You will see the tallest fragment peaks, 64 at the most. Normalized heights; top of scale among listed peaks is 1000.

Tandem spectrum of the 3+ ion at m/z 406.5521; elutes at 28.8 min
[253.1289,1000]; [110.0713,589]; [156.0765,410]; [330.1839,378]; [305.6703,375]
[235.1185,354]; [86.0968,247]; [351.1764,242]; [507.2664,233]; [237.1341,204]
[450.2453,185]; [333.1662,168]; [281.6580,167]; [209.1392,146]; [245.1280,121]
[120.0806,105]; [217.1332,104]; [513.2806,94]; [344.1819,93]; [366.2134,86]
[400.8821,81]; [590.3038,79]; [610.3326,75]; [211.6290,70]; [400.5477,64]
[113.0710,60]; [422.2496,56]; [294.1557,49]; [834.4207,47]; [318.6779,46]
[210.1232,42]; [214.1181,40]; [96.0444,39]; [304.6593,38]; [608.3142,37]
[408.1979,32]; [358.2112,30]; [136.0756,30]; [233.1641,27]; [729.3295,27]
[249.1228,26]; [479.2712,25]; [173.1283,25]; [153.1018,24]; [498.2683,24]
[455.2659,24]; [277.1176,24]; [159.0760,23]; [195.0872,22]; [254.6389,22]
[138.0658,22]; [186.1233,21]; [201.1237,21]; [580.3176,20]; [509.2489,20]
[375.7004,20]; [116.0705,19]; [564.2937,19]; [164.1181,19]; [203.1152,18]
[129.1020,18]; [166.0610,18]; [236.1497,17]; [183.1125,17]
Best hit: HVNVGTPFIPH 0.99
Molecular formula: C57H84N16O14 | Calculated monoisotopic mass: 1216.6353 Da | Precursor error: -0.7 ppm | Share of listed intensity explained: 81% | Bond coverage: 9 of 10 | Protein: Pyruvate dehydrogenase E1 component subunit alpha (NEZAVI_LOCUS13972, A0A9P0MVI2) | Organism: Nezara viridula | Residues the ladder does not order: H1-V2
Annotation:
[253.1289,1000] "y2"; [110.0713,589] "Imm-H"; [156.0765,410] "y1"; [330.1839,378] "n/a"; [305.6703,375] "y5 2+"
[235.1185,354] "y2-H2O"; [86.0968,247] "Imm-L/I"; [351.1764,242] "b3"; [507.2664,233] "b5"; [237.1341,204] "b2"
[450.2453,185] "b4"; [333.1662,168] "b3-H2O"; [281.6580,167] "n/a"; [209.1392,146] "a2"; [245.1280,121] "internal PF"
[120.0806,105] "Imm-F"; [217.1332,104] "internal PF-CO"; [513.2806,94] "y4"; [344.1819,93] "b7-H2O 2+"; [366.2134,86] "y3"
[400.8821,81] "precursor-H2O 3+ M+1"; [590.3038,79] "b6-H2O"; [610.3326,75] "y5"; [211.6290,70] "n/a"; [400.5477,64] "precursor-H2O 3+"
[113.0710,60] "n/a"; [422.2496,56] "a4"; [294.1557,49] "n/a"; [834.4207,47] "b8-H2O"; [318.6779,46] "n/a"
[210.1232,42] "n/a"; [214.1181,40] "internal VN"; [96.0444,39] "n/a"; [304.6593,38] "b6 2+"; [608.3142,37] "b6"
[408.1979,32] "n/a"; [358.2112,30] "internal PFI"; [136.0756,30] "n/a"; [233.1641,27] "n/a"; [729.3295,27] "n/a"
[249.1228,26] "n/a"; [479.2712,25] "a5"; [173.1283,25] "n/a"; [153.1018,24] "n/a"; [498.2683,24] "n/a"
[455.2659,24] "internal PFIP"; [277.1176,24] "n/a"; [159.0760,23] "internal GT"; [195.0872,22] "n/a"; [254.6389,22] "n/a"
[138.0658,22] "y1-H2O"; [186.1233,21] "internal VN-CO"; [201.1237,21] "n/a"; [580.3176,20] "a6"; [509.2489,20] "n/a"
[375.7004,20] "y7-H2O 2+"; [116.0705,19] "n/a"; [564.2937,19] "n/a"; [164.1181,19] "n/a"; [203.1152,18] "n/a"
[129.1020,18] "n/a"; [166.0610,18] "n/a"; [236.1497,17] "n/a"; [183.1125,17] "n/a"

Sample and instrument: The origin of the sample is Nezara viridula. Experimental condition: material: salivary glands; sex and stage: mature female; extract: soluble protein extract, trypsin digest. The digesting enzyme was trypsin. Instrument = Q Exactive Plus.